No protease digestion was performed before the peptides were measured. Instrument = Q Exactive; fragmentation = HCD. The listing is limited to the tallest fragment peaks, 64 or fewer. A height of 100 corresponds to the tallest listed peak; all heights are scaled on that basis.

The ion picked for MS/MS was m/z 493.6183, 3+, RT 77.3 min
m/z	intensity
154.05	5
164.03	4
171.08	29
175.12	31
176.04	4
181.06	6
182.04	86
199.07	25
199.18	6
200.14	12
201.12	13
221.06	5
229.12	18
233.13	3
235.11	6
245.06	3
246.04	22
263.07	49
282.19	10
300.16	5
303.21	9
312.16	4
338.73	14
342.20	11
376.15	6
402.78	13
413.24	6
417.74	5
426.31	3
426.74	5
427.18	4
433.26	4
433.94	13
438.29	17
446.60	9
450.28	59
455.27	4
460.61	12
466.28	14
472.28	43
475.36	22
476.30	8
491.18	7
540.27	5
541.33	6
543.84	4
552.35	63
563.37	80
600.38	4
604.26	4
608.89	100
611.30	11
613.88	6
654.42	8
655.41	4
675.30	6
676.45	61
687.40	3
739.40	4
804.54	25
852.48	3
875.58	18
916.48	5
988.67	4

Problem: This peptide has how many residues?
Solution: 12 amino acid residues.

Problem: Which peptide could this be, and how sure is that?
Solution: DM[Oxidation]LDLAKIIFKR
Assignment confidence: confident
Lower-ranked matches: none in contention

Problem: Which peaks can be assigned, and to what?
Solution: y(1) = 175.12, y(2) = 303.21, y(3) = 450.28, y(4) = 563.37, y(4)^2 = 282.19, y(5) = 676.45, y(5)^2 = 338.73, y(6) = 804.54, y(6)^2 = 402.78, y(7) = 875.58, y(7)^2 = 438.29, y(8) = 988.67, y(9)^2 = 552.35, y(10)^2 = 608.89, y(11)^3 = 455.27, b(2) = 263.07, b(3) = 376.15, b(4) = 491.18, b(5) = 604.26, b(6) = 675.30, b(8) = 916.48, y(3)-NH3 = 433.26, y(9)-NH3^2 = 543.84, y(10)-NH3^2 = 600.38, b(2)-CH4SO = 199.07, b(2)-H2O = 245.06, b(3)-CH4SO = 312.16, b(4)-CH4SO = 427.18, b(5)-CH4SO = 540.27, b(6)-CH4SO = 611.30, b(7)-CH4SO = 739.40, b(8)-CH4SO = 852.48, precursor-CH4SO^3 = 472.28, internal AK = 200.14, internal LD-CO = 201.12, internal LD = 229.12, internal DLA = 300.16, internal LDL = 342.20, internal LDLA = 413.24, internal LAKI = 426.31